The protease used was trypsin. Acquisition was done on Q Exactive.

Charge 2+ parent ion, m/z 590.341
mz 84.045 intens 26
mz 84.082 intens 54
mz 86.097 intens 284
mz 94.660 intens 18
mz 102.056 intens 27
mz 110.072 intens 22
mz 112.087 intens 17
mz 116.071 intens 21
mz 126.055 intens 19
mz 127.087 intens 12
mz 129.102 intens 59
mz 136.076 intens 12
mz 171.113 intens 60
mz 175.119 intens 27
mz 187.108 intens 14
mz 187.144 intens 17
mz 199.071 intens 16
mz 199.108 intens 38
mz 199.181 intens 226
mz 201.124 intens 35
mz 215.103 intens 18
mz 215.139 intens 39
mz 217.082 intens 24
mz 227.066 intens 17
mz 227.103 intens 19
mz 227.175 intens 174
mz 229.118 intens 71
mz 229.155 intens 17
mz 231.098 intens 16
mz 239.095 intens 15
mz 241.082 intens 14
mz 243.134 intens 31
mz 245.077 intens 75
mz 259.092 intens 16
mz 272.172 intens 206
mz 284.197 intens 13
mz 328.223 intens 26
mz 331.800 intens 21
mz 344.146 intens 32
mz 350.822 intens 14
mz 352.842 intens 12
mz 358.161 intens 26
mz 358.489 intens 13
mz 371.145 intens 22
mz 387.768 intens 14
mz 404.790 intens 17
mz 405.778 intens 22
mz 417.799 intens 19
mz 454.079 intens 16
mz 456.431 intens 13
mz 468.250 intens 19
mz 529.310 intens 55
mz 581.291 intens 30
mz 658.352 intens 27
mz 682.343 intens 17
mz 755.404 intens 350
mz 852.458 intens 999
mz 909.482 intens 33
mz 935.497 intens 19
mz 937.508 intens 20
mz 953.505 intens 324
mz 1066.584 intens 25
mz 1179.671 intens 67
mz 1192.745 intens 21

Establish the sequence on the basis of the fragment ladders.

With a charge of 2+, the precursor at m/z 590.341 amounts to 1178.667 Da as a neutral molecule.

With water plus a proton (19.018) as the starting point, the y ladder from the C-terminus reads:
y1 175.119: +156.101 = R
y2 272.172: +97.053 = P
y4 529.310: +257.138 = possibly E + K, or R + T (order not shown)
y5 658.352: +129.042 = E
y6 755.404: +97.052 = P
y7 852.458: +97.054 = P
y8 953.505: +101.047 = T
y9 1066.584: +113.079 = L/I
Last y -> MH+ (whole peptide): 113.09 = L/I

b series from the N-terminal end, starting value H+ (1.007):
b2 227.175: +226.168 = tentatively L/I + L/I
b3 328.223: +101.048 = T

Result: LLTPPE[gap 257.138]PR, incomplete where a mass is shown. Leu and Ile weigh the same, so both are written L.

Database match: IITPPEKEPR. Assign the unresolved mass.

The gap of 257.138 is KE, calculated 257.138.
Calculated mass 1178.666 Da; observed 1178.667 Da.

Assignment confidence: firm
Fragment assignments:
immonium E-H2O	84.045
immonium K-NH3	84.082
immonium L/I	86.097
immonium E	102.056
immonium R-NH3	112.087
internal-TP-CO	171.113
y1	175.119
internal-IT-CO	187.144
internal-TP	199.108
a2	199.181
internal-IT	215.139
internal-PE	227.103
b2	227.175
y2	272.172
b3	328.223
y8-H2O(2+)	468.250
y4	529.310
internal-PPEKE	581.291
y5	658.352
y6	755.404
y7	852.458
y8-H2O	935.497
y8	953.505
y9	1066.584
p	1179.671